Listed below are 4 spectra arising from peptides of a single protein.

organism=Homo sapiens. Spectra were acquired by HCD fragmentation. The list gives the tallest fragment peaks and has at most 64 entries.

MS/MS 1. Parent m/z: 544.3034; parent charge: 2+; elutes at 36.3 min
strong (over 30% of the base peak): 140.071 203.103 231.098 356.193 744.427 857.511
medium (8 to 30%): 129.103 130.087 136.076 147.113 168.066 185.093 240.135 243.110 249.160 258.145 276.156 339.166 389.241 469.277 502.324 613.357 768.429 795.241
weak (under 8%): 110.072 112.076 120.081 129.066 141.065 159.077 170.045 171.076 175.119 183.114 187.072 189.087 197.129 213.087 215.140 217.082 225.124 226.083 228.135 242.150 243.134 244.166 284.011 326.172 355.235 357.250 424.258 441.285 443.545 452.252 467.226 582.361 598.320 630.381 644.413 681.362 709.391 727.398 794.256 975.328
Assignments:
y1 147.113
y2 276.156
y3 389.241
y4 502.324
y5 630.381
y6 744.427
y7 857.511
b2 231.098
y1-H2O 129.103
y1-NH3 130.087
y2-H2O 258.145
y5-NH3 613.357
y6-NH3 727.398
b2-H2O 213.087
b3-H2O 326.172
b6-H2O 681.362
a2 203.103
internal-EI-CO 215.140
internal-EI-H2O 225.124
internal-IN 228.135
internal-QL 242.150
internal-NQ 243.110
internal-EI 243.134
internal-QLI 355.235
internal-INQ 356.193
internal-INQL 469.277
Leading candidate: TEINQLIEK (confidence 0.99)

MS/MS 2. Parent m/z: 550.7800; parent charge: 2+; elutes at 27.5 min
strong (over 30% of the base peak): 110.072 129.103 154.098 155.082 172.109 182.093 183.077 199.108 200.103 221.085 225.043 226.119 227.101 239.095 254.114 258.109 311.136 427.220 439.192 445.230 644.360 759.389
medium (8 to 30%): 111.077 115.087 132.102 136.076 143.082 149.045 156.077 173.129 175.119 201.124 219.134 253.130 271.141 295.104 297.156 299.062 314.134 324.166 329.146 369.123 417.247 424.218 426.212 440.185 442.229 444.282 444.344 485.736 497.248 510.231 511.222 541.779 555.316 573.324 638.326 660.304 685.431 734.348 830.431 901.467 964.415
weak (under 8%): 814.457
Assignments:
y1 132.102
y2 219.134
y4 445.230
y5 573.324
y6 644.360
y7 759.389
y8 830.431
y9 901.467
b2 200.103
b3 271.141
y2-H2O 201.124
y4-H2O 427.220
y5-H2O 555.316
y9-H2O(2+) 442.229
b2-H2O 182.093
b2-NH3 183.077
b3-H2O 253.130
b3-NH3 254.114
b4-H2O 324.166
b5-H2O 439.192
b6-H2O 510.231
b6-NH3 511.222
b7-H2O 638.326
a2 172.109
prec-H2O(2+) 541.779
internal-AA-CO 115.087
internal-AA 143.082
internal-PE-CO 199.108
internal-PE 227.101
internal-AAD 258.109
internal-PES 314.134
internal-AAAD 329.146
Leading candidate: QAAADAKPESL (confidence 0.90)

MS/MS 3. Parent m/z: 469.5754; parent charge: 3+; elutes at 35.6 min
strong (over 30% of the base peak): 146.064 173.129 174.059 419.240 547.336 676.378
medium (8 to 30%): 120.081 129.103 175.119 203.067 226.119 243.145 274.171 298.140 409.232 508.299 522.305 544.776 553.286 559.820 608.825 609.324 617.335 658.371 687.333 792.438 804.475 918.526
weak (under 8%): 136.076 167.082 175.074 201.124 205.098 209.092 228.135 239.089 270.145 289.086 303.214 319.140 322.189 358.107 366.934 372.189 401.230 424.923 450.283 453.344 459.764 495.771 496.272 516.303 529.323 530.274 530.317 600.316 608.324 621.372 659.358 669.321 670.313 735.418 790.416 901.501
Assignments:
y2 303.214
y3 450.283
y4 547.336
y4(2+) 274.171
y5 676.378
y6 804.475
y7 918.526
y7(2+) 459.764
y8(2+) 516.303
y9(2+) 559.820
y10(2+) 617.335
b1 174.059
b2 289.086
y1-H2O 129.103
y4-H2O 529.323
y5-H2O 658.371
y5-NH3 659.358
y10-H2O(2+) 608.324
y10-NH3(2+) 608.825
b3-H2O 358.107
a1 146.064
internal-SL-CO 173.129
internal-DS-CO 175.074
internal-SL 201.124
internal-DS 203.067
internal-LN 228.135
internal-NK 243.145
internal-NKE 372.189
internal-PFR 401.230
internal-EPFR 530.274
immonium F 120.081
y10-NH3(2+)+i 609.324
Leading candidate: [Acetyl]-MDSLNKEPFRK (confidence 0.99)

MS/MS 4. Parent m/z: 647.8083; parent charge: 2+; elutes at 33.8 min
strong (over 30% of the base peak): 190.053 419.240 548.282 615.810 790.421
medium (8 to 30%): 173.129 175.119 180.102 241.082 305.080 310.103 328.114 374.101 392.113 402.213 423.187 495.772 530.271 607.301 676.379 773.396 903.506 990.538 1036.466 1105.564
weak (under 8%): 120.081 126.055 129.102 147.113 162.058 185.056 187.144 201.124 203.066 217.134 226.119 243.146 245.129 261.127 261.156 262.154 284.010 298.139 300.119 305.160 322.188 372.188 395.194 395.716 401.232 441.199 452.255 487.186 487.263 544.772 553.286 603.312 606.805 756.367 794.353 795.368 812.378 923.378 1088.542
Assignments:
y1 175.119
y2 322.188
y3 419.240
y4 548.282
y5 676.379
y6 790.421
y6(2+) 395.716
y7 903.506
y7(2+) 452.255
y8 990.538
y8(2+) 495.772
y9 1105.564
y9(2+) 553.286
b1 190.053
b2 305.080
b3 392.113
y2-NH3 305.160
y3-H2O 401.232
y3-NH3 402.213
y4-H2O 530.271
y6-NH3 773.396
y8-NH3(2+) 487.263
y9-NH3 1088.542
y9-NH3(2+) 544.772
b2-CH4SO 241.082
b3-CH4SO 328.114
b3-H2O 374.101
b4-CH4SO 441.199
b4-H2O 487.186
b7-CH4SO 812.378
a1 162.058
prec-CH4SO(2+) 615.810
internal-SL-CO 173.129
internal-DS-H2O 185.056
internal-SL 201.124
internal-DS 203.066
internal-PF-CO 217.134
internal-NK 243.146
internal-PF 245.129
internal-NKE 372.188
immonium F 120.081
Leading candidate: [Acetyl]-M[Oxidation]DSLNKEPFR (confidence 0.99)

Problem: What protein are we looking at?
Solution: Intraflagellar transport protein 81 homolog (IFT81, Q8WYA0).

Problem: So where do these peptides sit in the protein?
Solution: MDSLNKEPFR (9-18), MDSLNKEPFRK (9-19), QAAADAKPESL (252-262), TEINQLIEK (321-329).

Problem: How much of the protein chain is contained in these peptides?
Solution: 5% of the sequence (31 out of 676 residues).